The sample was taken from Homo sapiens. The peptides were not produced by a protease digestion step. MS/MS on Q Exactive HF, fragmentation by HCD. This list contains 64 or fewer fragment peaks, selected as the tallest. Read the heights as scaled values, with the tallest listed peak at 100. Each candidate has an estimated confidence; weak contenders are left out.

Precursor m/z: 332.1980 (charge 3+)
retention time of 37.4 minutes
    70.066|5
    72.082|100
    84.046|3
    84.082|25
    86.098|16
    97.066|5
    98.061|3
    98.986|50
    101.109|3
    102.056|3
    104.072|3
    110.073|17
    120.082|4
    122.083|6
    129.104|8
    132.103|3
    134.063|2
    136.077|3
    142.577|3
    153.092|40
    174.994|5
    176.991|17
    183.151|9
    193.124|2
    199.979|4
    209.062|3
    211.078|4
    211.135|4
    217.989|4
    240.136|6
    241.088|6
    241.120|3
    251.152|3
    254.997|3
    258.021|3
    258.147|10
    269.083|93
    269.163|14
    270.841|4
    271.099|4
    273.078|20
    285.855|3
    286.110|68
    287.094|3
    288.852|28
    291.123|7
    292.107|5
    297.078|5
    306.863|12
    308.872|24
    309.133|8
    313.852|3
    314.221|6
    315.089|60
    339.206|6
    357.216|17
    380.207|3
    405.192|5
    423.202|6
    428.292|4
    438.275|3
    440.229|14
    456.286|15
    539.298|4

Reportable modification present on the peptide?
No modification to report.

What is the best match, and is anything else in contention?
KEVVVGNHL 0.99

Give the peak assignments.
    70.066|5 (?)
    72.082|100 (V immonium)
    84.046|3 (E-H2O immonium)
    84.082|25 (K-NH3 immonium)
    86.098|16 (L/I immonium)
    97.066|5 (?)
    98.061|3 (?)
    98.986|50 (?)
    101.109|3 (a1)
    102.056|3 (E immonium)
    104.072|3 (?)
    110.073|17 (H immonium)
    120.082|4 (?)
    122.083|6 (?)
    129.104|8 (?)
    132.103|3 (y1)
    134.063|2 (?)
    136.077|3 (?)
    142.577|3 (?)
    153.092|40 (?)
    174.994|5 (?)
    176.991|17 (?)
    183.151|9 (?)
    193.124|2 (?)
    199.979|4 (?)
    209.062|3 (?)
    211.078|4 (?)
    211.135|4 (?)
    217.989|4 (?)
    240.136|6 (b2-H2O)
    241.088|6 (?)
    241.120|3 (b2-NH3)
    251.152|3 (y2-H2O)
    254.997|3 (?)
    258.021|3 (?)
    258.147|10 (b2)
    269.083|93 (?)
    269.163|14 (y2)
    270.841|4 (?)
    271.099|4 (?)
    273.078|20 (?)
    285.855|3 (?)
    286.110|68 (?)
    287.094|3 (?)
    288.852|28 (?)
    291.123|7 (?)
    292.107|5 (?)
    297.078|5 (?)
    306.863|12 (?)
    308.872|24 (?)
    309.133|8 (int(GNH))
    313.852|3 (?)
    314.221|6 (?)
    315.089|60 (?)
    339.206|6 (b3-H2O)
    357.216|17 (b3)
    380.207|3 (?)
    405.192|5 (?)
    423.202|6 (y4-NH3)
    428.292|4 (a4)
    438.275|3 (b4-H2O)
    440.229|14 (y4)
    456.286|15 (b4)
    539.298|4 (y5)

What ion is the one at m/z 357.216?
m/z 357.216 is assigned as b3, that is, the first 3 residues (KEV), charge 1+.